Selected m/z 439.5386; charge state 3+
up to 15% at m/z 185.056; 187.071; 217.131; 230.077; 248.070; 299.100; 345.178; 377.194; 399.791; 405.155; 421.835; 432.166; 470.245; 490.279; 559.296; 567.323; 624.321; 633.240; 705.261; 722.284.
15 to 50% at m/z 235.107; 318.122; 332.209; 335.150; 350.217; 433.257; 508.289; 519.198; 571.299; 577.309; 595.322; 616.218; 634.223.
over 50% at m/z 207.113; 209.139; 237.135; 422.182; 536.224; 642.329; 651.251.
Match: HVLTGSADNSC[+57.0215]R, probability 0.99
PTMs: carbamidomethylation on C11
Elemental formula: C51H85N19O20S
Calculated monoisotopic mass: 1315.5939 Da
Backbone bonds with an ion: 8 of 11
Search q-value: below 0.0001
Protein's organism: Homo sapiens
Order taken from the database: H1-V2, T4-G5, C11-R12
Peak identities: 335.15 (y2), 422.18 (y3), 536.22 (y4), 651.25 (y5), 722.28 (y6), 237.14 (b2), 350.22 (b3), 508.29 (b5), 595.32 (b6), 318.12 (y2-NH3), 405.16 (y3-NH3), 519.20 (y4-NH3), 633.24 (y5-H2O), 634.22 (y5-NH3), 705.26 (y6-NH3), 332.21 (b3-H2O), 433.26 (b4-H2O), 217.13 (b4-H2O^2+), 490.28 (b5-H2O), 577.31 (b6-H2O), 209.14 (a2), 567.32 (a6), 187.07 (internal AD), 230.08 (internal DN), 248.07 (internal SC[+57.0215])

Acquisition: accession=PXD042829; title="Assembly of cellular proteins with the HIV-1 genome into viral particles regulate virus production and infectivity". Derived from Homo sapiens. Sample conditions: strain: SupT1; material: whole-cell lysate; dataset: whole-cell proteome. The proteins underwent trypsin digestion. Source instrument: Q Exactive. Fragment m/z values are singly charged equivalents where a charge could be assigned, and as recorded otherwise.